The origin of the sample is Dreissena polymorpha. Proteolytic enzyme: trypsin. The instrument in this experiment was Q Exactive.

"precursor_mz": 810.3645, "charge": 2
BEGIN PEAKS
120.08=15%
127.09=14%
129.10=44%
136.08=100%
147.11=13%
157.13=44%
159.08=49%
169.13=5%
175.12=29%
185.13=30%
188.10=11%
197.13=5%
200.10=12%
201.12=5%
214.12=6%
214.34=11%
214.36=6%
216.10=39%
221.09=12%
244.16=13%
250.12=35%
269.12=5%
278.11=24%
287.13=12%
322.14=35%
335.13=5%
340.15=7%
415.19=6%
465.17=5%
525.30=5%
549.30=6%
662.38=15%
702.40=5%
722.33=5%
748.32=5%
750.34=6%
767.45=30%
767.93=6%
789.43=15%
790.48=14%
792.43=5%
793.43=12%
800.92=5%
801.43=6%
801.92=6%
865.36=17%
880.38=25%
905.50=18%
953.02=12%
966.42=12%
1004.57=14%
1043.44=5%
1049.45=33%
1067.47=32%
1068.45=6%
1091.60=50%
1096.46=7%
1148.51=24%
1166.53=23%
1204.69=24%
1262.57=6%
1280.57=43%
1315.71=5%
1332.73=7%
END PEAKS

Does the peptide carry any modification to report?
No, there is none to report.

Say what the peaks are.
y3 +YGT = 340.15, b2 +AL = 185.13, b7 = 750.34, b8 +D = 865.36, b9 +T = 966.42, b10 +T = 1067.47, b11 +V = 1166.53, b12 +N = 1280.57, b13++ +Y = 722.33, y2-H2O = 159.08, y3-H2O = 322.14, b10-H2O = 1049.45, b11-H2O = 1148.51, b12-H2O = 1262.57, a2 = 157.13, int. TV = 201.12, int. VN = 214.12, int. YG = 221.09, int. NY-CO = 250.12, int. NY = 278.11, int. NYG = 335.13, int. DPDH = 465.17, Imm-Y = 136.08

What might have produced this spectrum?
1. ALTDPDHDTTVNYGT (99%)